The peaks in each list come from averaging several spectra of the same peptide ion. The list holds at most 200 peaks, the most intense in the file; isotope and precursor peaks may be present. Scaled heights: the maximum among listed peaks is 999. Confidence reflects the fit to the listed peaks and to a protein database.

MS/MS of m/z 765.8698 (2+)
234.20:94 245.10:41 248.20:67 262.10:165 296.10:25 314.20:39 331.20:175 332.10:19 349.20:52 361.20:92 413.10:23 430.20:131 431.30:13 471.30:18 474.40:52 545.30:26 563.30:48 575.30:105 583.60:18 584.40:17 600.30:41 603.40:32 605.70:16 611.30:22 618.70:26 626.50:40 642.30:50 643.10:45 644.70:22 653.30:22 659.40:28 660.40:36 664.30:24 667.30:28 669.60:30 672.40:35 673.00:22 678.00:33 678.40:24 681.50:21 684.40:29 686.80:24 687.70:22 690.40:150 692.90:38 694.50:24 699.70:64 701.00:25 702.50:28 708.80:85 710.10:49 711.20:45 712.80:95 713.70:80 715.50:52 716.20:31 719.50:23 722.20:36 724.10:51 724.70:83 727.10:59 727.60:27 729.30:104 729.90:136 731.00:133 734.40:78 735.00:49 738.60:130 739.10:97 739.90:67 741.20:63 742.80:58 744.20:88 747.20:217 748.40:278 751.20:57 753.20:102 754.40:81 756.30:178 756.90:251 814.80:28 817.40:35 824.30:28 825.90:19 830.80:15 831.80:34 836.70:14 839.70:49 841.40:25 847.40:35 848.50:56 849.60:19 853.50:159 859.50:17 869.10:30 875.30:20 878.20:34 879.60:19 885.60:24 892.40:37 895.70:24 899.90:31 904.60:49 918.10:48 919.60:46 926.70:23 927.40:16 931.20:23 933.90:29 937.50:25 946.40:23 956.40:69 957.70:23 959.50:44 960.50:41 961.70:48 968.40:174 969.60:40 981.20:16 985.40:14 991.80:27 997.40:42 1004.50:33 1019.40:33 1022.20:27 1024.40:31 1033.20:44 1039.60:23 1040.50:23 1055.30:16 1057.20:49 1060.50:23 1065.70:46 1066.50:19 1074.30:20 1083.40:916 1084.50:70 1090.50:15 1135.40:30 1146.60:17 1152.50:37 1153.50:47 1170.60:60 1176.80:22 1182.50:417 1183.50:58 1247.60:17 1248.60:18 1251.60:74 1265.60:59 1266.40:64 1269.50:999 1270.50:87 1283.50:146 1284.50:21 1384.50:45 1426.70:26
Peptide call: NFSVDDYDTLITK
Reliability: 99%
Lower-ranked matches: none in contention
Mods: none | Theoretical neutral mass: 1529.7250 Da | Bond coverage: 12 of 12 | Protein match: Vacuolar protein sorting-associated protein 35 (vps35, O74552) | Taxon: Schizosaccharomyces pombe | Order not fixed by the main ion series: none
Marked peaks: 234.20 = a2, 245.10 = b2-NH3, 248.20 = y2, 262.10 = b2, 331.20 = b3-H2O, 361.20 = y3, 430.20 = b4-H2O, 431.30 = b4-H2O 13C, 474.40 = y4, 575.30 = y5, 672.40 = y6-H2O, 690.40 = y6, 708.80 = y12²⁺, 756.90 = prec-H2O²⁺, 824.30 = b7-NH3, 853.50 = y7, 968.40 = y8, 969.60 = y8 13C, 1083.40 = y9, 1084.50 = y9 13C, 1152.50 = b10-H2O, 1182.50 = y10, 1183.50 = y10 13C, 1251.60 = y11-H2O, 1269.50 = y11, 1270.50 = y11 13C, 1283.50 = b11, 1284.50 = b11 13C, 1384.50 = b12

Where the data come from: The sample was prepared from Schizosaccharomyces pombe. Fragmentation technique: CID. Low-resolution MS/MS; allow 0.5 m/z on fragment masses.